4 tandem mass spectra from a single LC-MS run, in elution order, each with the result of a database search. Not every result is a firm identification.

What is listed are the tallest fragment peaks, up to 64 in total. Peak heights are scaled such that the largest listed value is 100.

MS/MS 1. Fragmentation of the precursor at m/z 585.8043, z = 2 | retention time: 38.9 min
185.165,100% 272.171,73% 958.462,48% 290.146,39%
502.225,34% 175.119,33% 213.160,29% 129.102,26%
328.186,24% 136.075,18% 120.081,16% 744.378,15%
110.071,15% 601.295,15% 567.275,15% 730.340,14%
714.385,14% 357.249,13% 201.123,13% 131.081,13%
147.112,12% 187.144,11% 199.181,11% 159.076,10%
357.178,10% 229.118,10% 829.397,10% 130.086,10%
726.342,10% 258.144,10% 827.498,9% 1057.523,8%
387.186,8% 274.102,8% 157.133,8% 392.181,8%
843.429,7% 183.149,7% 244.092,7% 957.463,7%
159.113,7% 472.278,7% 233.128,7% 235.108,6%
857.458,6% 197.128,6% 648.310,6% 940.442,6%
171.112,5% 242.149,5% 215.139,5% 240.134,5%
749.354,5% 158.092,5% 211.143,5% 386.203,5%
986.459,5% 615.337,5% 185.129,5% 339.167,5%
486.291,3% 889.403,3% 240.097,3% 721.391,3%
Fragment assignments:
y1-NH3	158.092
y1	175.119
a2	185.165
b2	213.160
y2	290.146
y4	502.225
y5	601.295
y6	714.385
y7	829.397
y8-H2O	940.442
Possible identities:
1. VLQ[Deamidated]DLVPDDR, probability 95%
Mass error: +1.0 ppm
Looks chimeric with: LVDLYYQEK (2+), giving y1 147.112, b3 328.186, y4 567.275, y5 730.340, y6 843.429, y8 1057.523

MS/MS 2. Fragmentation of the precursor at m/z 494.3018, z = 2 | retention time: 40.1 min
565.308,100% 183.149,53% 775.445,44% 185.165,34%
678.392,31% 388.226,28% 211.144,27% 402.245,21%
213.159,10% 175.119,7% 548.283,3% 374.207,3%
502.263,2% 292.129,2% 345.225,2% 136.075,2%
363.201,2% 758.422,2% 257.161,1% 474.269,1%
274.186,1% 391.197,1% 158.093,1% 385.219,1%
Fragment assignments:
imm. Y	136.075
y1-NH3	158.093
y1	175.119
internal PL-CO	183.149
a2	185.165
internal PL	211.144
b2	213.159
y2-NH3	257.161
y2	274.186
internal YGA	292.129
y3	345.225
internal PLY	374.207
y4-NH3	385.219
y7^2	388.226
internal YGAV	391.197
y4	402.245
internal PLYGA	502.263
y5-NH3	548.283
y5	565.308
y6	678.392
y7-NH3	758.422
y7	775.445
Possible identities:
1. IVPLYGAVR, probability 99%
Mass error: -2.3 ppm

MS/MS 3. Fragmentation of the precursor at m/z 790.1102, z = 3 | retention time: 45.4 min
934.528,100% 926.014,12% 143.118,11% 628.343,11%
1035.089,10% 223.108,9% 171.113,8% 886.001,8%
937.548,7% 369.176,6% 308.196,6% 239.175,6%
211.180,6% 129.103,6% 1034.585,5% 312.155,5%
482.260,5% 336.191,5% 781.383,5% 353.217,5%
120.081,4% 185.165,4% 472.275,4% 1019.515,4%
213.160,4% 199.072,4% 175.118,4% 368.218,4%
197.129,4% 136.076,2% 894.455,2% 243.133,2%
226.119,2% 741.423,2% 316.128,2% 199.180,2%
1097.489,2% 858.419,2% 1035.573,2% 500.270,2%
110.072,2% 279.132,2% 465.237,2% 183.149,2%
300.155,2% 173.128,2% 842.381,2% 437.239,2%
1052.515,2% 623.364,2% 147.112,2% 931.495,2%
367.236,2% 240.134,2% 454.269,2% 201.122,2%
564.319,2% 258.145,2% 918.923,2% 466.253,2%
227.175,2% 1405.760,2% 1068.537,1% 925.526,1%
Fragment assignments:
a2	143.118
b2	171.113
internal SL-CO	173.128
y1	175.118
internal VL-CO	185.165
internal PV	197.129
internal SL	201.122
internal VL	213.160
internal PQ	226.119
internal LE	243.133
b3	300.155
internal LPP	308.196
b4-H2O	369.176
a5	472.275
b5-H2O	482.260
b5	500.270
y6	628.343
y7	741.423
y16^2	886.001
y17-H2O^2	925.526
y17-NH3^2	926.014
y17^2	934.528
y9	937.548
y19^2	1034.585
y19^2 iso1	1035.089
Possible identities:
1. GLESLPPLRPQQNPVLPVAGER with an M+1 precursor, probability 90%

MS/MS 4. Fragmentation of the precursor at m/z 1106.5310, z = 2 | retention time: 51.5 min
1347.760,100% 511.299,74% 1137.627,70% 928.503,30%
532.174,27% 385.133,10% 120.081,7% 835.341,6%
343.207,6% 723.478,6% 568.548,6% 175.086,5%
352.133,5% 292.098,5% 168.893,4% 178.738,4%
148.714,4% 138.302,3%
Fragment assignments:
internal SGM[Oxidation]	292.098
y3	343.207
b4-H2O	385.133
y5	511.299
b5-H2O	532.174
y11	1137.627
y13	1347.760
Possible identities:
1. EESGM[Oxidation]WEPLPLSSLEPAPAR, probability 60%

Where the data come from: Organism(s): Homo sapiens. The protein sample was treated with trypsin for digestion. Peptides were fragmented with HCD.